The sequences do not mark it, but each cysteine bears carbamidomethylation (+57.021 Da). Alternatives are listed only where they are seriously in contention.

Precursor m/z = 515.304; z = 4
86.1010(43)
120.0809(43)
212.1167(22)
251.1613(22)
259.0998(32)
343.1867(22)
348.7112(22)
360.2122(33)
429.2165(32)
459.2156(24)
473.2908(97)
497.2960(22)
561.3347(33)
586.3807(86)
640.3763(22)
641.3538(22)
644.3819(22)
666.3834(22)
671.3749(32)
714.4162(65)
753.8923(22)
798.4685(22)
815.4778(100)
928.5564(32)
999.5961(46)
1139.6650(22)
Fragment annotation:
ion	m/z
y4	473.2908
y6	714.4162
y7	815.4778
y8	928.5564
y9	999.5961
b8	641.3538
y11-H2O	1139.6650
imm F	120.0809
Candidate sequences:
1. VLVGGGTGFIGTALTQLLNAR - high, 90%
Chemical formula: C92H156N26O27
Monoisotopic mass: 2057.1633 Da
Matched intensity: 45%
Cleavages seen: 6 of 20
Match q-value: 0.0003
Protein's organism: Homo sapiens
Neutral mass: 2057.187 Da
Residues the ladder does not order: V1-G8, F9-T12, Q16-L17, L18-R21

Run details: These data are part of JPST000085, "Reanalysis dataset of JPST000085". Sample from Homo sapiens. Experimental condition: strain: 585A1 induced pluripotent stem cell line; material: cells. The protein sample was treated with trypsin for digestion. The mass spectrometer was TripleTOF 5600.